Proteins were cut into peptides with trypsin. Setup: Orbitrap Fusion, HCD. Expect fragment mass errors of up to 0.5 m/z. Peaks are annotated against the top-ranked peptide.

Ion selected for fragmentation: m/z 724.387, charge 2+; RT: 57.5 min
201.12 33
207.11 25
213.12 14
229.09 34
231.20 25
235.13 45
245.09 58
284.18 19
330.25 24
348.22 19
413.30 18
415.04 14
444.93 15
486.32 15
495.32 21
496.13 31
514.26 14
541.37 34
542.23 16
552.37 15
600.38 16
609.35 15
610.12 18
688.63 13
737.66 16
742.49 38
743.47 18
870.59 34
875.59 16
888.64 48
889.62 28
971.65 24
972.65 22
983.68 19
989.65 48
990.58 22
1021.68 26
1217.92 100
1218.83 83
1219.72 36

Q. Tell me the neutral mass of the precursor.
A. Take the m/z, subtract 1.00728, multiply what remains by 2, and you get 1446.759 Da.

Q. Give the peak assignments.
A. y2 at 231.20, y8 at 875.59, b2 at 235.13, b3 at 348.22, b6 at 688.63, b8 at 888.64, b8(2+) at 444.93, b9 at 989.65, b11 at 1217.92, b3-H2O at 330.25, b8-H2O at 870.59, b9-H2O at 971.65, a2 at 207.11, b8 iso1 at 889.62, b9 iso1 at 990.58, b11 iso1 at 1218.83

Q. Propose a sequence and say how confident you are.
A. YALKPDAETLDIV
Probability correct: 0.99
Alternatives: -